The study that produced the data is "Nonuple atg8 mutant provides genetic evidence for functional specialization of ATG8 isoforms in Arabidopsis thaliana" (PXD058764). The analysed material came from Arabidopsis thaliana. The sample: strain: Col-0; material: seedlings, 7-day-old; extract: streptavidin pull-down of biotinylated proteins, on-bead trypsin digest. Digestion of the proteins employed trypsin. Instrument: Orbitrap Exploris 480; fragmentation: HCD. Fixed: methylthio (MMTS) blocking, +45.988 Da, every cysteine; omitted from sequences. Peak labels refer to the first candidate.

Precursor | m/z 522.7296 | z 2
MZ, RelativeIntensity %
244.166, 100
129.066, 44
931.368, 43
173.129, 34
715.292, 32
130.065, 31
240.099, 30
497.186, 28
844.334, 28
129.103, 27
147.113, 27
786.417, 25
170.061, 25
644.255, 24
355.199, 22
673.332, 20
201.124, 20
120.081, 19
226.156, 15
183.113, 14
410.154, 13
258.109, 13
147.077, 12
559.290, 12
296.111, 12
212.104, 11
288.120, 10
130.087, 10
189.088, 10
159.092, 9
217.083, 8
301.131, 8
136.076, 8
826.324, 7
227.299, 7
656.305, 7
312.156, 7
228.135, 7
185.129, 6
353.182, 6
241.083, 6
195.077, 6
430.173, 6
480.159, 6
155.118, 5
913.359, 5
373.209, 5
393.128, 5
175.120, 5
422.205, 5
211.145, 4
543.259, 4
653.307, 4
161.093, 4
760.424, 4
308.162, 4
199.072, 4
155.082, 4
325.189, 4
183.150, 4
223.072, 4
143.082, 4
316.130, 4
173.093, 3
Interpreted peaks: 147.113 y1 +K | 296.111 y2 +C | 410.154 y3 +N | 497.186 y4 +S | 644.255 y5 +F | 715.292 y6 +A | 844.334 y7 +E | 931.368 y8 +S | 201.124 b2 +LS | 129.103 y1-H2O | 130.087 y1-NH3 | 393.128 y3-NH3 | 480.159 y4-NH3 | 826.324 y7-H2O | 913.359 y8-H2O | 183.113 b2-H2O | 312.156 b3-H2O | 173.129 a2 | 288.120 internal SEA | 120.081 imm. F
Top candidate: LSEAFSNCK (firm)
Calculated mass: 1043.4416 Da; Matched intensity: 41%; Order not fixed by the main ion series: none